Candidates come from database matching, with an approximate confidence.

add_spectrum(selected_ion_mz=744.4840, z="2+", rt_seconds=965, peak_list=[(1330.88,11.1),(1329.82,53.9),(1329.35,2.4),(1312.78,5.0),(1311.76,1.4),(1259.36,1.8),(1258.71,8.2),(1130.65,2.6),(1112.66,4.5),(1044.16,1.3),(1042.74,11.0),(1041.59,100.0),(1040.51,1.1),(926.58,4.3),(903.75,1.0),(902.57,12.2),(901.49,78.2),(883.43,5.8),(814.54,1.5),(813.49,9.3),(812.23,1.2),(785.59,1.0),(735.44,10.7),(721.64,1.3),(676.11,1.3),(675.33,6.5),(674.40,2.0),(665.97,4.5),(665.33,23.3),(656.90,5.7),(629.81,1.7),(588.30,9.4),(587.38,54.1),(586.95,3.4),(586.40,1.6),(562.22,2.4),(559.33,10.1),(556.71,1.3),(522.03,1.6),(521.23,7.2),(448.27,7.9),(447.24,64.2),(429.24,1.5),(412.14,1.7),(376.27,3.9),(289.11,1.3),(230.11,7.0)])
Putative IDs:
* [TMT6plex]-K[TMT6plex]PELDAK[TMT6plex] 98%
Modified residues: a TMT 6/10/11-plex tag on the N-terminus, a TMT 6/10/11-plex tag on K1 and a TMT 6/10/11-plex tag on K7 | Theoretical neutral mass: 1486.9328 Da | Mass error: +13.9 ppm | Intensity explained: 73% | Protein match: Small ribosomal subunit protein uS3 (rpsC, P0A7V5) | Stretches of unproven order: P2-E3
Peak assignments:
* 376.27 = y1
* 447.24 = y2
* 562.22 = y3
* 675.33 = y4
* 901.49 = y6
* 587.38 = b1
* 813.49 = b3
* 926.58 = b4
* 1041.59 = b5
* 521.23 = b5++
* 1112.66 = b6
* 429.24 = y2-H2O
* 883.43 = y6-H2O
* 559.33 = a1
* 735.44 = precursor-H2O++
* 448.27 = y2 isotope
* 588.30 = b1 isotope
* 814.54 = b3 isotope
* 902.57 = y6 isotope
* 1042.74 = b5 isotope

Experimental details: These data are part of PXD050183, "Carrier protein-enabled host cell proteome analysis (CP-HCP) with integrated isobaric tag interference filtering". The sample comes from Escherichia coli. Experimental condition: strain: DH5-alpha; material: cell lysate digest; medium: LB broth. Protease for the digest: trypsin. Instrument and fragmentation method: Orbitrap Fusion, CID. MS2 resolution: low (0.5 m/z tolerance).